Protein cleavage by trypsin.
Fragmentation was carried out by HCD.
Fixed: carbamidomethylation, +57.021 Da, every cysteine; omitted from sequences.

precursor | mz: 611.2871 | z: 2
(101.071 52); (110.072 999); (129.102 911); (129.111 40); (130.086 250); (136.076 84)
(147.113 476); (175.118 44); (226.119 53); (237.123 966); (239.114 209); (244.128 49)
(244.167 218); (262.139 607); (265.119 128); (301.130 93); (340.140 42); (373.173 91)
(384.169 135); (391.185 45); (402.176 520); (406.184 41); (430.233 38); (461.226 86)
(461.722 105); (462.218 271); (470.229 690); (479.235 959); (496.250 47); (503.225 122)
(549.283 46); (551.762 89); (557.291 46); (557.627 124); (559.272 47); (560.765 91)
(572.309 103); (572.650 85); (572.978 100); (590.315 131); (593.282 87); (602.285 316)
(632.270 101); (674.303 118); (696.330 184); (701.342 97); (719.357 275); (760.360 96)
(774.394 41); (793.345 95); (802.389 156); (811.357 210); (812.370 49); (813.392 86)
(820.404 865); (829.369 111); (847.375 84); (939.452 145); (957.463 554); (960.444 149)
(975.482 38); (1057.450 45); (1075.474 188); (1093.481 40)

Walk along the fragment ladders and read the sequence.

The precursor at m/z 611.2871 with charge 2+ has a neutral mass of 1220.560 Da.

Starting from water plus a proton (19.018), the y series reads from the C-terminus:
y1 147.113: +128.095 = K
y2 262.139: +115.026 = D
y3 391.185: +129.046 = E
y4 462.218: +71.033 = A
y5 590.315: +128.097 = K
y6 719.357: +129.042 = E
y7 820.404: +101.047 = T
y8 957.463: +137.059 = H
End of the y ladder to MH+: 264.10 = possibly T + Y (order not shown)

Reading the b ions from the N-terminus, with a proton (1.007) as the start:
b2 265.119: +264.112 = possibly T + Y (order not shown)
b3 402.176: +137.057 = H
b4 503.225: +101.049 = T
b5 632.270: +129.045 = E
b6 760.360: +128.090 = K
b8 960.444: +200.084 = possibly A + E (order not shown)
b9 1075.474: +115.030 = D
Whole peptide (MH+, less water) minus the last b ion: 128.08 = K

From these steps alone: [gap 264.112]HTEKAEDK.

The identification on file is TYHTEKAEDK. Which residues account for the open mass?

TY accounts for the 264.112 gap (calc. 264.111).
Total: 1220.567 Da calculated, 1220.560 Da from the precursor.

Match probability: 99%
Fragment annotation:
110.07,immonium H
129.10,y_1-H2O
130.09,y_1-NH3
136.08,immonium Y
147.11,y_1
237.12,a_2
239.11,internal HT
244.13,y_2-H2O
262.14,y_2
265.12,b_2
301.13,internal YH
373.17,y_3-H2O
384.17,b_3-H2O
391.19,y_3
402.18,b_3
462.22,y_4
470.23,y_8-H2O++
479.24,y_8++
496.25,internal HTEK
503.23,b_4
551.76,y_9-H2O++
560.77,y_9++
572.31,y_5-H2O
590.32,y_5
602.29,p-H2O++
632.27,b_5
701.34,y_6-H2O
719.36,y_6
760.36,b_6
802.39,y_7-H2O
813.39,b_7-H2O
820.40,y_7
939.45,y_8-H2O
957.46,y_8
960.44,b_8
1057.45,b_9-H2O
1075.47,b_9